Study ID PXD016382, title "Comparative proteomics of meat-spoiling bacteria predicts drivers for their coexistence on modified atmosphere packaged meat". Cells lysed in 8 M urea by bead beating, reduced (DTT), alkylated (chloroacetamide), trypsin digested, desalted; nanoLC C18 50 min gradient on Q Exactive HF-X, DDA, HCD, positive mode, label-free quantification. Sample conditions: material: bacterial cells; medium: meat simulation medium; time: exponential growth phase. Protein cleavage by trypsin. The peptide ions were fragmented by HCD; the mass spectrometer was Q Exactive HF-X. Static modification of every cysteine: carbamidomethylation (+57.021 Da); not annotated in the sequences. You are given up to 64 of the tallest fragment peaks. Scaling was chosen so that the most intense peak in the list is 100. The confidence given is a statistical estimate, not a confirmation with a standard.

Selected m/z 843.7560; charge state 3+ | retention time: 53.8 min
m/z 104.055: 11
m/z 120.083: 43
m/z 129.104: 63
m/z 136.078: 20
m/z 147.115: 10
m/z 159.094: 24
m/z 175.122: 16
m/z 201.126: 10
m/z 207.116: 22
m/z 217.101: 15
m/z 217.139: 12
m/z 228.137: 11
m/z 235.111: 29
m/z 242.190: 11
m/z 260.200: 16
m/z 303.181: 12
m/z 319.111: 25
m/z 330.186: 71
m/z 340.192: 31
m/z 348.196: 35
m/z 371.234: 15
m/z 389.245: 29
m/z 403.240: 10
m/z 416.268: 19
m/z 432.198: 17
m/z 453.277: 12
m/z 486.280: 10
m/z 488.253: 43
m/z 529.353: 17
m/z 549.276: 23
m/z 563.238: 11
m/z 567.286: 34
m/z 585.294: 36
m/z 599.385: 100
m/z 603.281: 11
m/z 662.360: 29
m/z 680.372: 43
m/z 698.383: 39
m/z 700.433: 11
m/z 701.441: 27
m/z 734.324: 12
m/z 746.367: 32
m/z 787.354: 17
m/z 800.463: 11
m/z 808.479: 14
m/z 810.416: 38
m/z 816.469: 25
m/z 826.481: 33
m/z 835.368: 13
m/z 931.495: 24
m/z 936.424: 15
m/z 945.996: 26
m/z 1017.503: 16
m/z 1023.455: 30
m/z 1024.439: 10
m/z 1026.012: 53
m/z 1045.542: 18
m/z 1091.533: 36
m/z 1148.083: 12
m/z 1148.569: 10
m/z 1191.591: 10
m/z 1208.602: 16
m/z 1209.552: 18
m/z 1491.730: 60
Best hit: FSLMCSAIKPADYNDDTALLQR - 0.99
Mods: only the fixed ones
Calculated mass: 2528.2039 Da
Precursor error: +16.7 ppm
Neutral mass: 2528.246 Da
Assignments:
104.055,imm M
120.083,imm F
136.078,imm Y
175.122,y1
201.126,int. SL
207.116,a2
217.101,b2-H2O
235.111,b2
242.190,int. IK
303.181,y2
319.111,int. CSA
330.186,b3-H2O
348.196,b3
416.268,y3
432.198,int. CSAI
529.353,y4
701.441,y6
746.367,y13++
810.416,y14++
816.469,y7
931.495,y8
945.996,y17++
1017.503,y18-NH3++
1026.012,y18++
1045.542,y9
1091.533,y19++
1148.083,y20++
1191.591,y21++
1208.602,y10
1491.730,y13